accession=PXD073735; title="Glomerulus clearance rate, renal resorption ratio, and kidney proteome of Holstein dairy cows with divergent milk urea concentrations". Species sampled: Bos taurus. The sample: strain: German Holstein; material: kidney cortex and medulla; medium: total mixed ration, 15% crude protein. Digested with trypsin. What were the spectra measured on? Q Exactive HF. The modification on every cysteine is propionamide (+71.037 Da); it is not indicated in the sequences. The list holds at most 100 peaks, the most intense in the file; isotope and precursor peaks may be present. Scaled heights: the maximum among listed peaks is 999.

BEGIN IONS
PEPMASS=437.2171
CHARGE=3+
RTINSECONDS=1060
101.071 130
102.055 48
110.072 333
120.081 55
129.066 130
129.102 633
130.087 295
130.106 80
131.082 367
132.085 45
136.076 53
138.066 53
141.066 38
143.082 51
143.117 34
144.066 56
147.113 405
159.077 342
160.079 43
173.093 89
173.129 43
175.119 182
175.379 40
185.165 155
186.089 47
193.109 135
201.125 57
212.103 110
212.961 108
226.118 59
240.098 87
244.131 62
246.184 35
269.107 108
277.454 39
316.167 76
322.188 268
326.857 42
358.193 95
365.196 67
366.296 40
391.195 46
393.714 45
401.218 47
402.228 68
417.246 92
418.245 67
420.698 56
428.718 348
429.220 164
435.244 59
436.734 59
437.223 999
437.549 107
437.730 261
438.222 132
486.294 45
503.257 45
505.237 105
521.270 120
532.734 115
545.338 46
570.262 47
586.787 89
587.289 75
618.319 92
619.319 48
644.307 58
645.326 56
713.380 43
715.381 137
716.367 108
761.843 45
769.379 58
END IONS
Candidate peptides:
1) HMGN(+0.98)RPPEGSVK (prob. 0.95)
Modified residues: deamidation on N4
Calculated mass: 1308.6245 Da
Precursor mass error: +3.8 ppm
Matched intensity: 28%
Backbone bonds with an ion: 6 of 11
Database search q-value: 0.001
Protein: Acyl-coenzyme A thioesterase 13 (ACOT13, F6QGE6)
Protein's organism: Bos taurus
Measured neutral mass: 1308.629 Da
Fragment assignments:
147.113 y1
246.184 y2
713.380 y7
435.244 y8(2+)
521.270 y10(2+)
586.787 y11(2+)
269.107 b2
532.734 b10(2+)
129.102 y1-H2O
130.087 y1-NH3
226.118 GSV-H2O internal
244.131 GSV internal
102.055 imm E
110.072 imm H
130.106 y1-H2O+i
587.289 y11(2+)+i